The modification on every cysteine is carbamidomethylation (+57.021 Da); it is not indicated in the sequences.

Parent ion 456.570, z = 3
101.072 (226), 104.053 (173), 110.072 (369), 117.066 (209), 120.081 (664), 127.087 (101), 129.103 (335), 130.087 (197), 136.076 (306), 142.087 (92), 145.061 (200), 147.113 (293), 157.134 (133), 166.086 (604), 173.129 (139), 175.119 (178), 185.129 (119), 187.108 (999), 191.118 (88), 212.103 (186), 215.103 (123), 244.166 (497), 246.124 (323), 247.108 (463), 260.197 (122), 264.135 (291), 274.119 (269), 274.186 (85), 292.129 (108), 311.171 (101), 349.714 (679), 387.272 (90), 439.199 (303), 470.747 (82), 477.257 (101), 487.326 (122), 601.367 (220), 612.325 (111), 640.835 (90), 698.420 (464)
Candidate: SGGGGVHDELAQLK
Confidence: highly likely, 90%
Runners-up: n/a
Calculated monoisotopic mass: 1366.6841 Da
Matched intensity: 22%
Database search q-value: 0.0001
Fragment assignments: 101.072 immonium Q | 110.072 immonium H | 117.066 a2 | 129.103 y1-H2O | 130.087 y1-NH3 | 145.061 b2 | 147.113 y1 | 260.197 y2 | 477.257 y8 2+ | 612.325 y12 2+ | 640.835 y13 2+

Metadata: Digested with trypsin. Fragmentation = HCD.